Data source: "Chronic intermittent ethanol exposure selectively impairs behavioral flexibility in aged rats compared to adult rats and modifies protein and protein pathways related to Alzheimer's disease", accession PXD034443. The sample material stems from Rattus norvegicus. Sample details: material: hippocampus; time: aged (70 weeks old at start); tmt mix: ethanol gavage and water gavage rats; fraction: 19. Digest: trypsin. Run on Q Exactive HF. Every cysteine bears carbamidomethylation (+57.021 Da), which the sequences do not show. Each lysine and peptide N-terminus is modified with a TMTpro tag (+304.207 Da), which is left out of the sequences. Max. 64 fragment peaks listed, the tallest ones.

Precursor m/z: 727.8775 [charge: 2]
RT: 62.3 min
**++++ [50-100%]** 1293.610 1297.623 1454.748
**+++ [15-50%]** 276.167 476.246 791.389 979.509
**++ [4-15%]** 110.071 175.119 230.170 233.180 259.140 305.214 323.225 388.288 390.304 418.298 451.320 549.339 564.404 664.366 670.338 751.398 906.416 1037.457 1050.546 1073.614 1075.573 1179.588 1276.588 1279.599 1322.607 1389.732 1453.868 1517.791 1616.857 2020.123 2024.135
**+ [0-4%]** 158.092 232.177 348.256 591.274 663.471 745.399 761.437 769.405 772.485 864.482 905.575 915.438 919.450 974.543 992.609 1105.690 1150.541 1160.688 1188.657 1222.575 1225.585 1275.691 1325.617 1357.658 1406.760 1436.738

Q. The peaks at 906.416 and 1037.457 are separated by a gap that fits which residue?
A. The match is methionine (M): gap 131.041, residue mass 131.040.

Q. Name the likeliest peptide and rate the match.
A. LMDSLDAETR
Confidence: near certain, 99%

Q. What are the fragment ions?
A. 175.119 is y1+, 276.167 is y2+, 476.246 is y4+, 591.274 is y5+, 791.389 is y7+, 906.416 is y8+, 1037.457 is y9+, 418.298 is b1+, 549.339 is b2+, 664.366 is b3+, 751.398 is b4+, 864.482 is b5+, 979.509 is b6+, 1050.546 is b7+, 1179.588 is b8+, 158.092 is y1-NH3+, 259.140 is y2-NH3+, 390.304 is a1+, 1454.748 is parent+, 305.214 is cleaved tag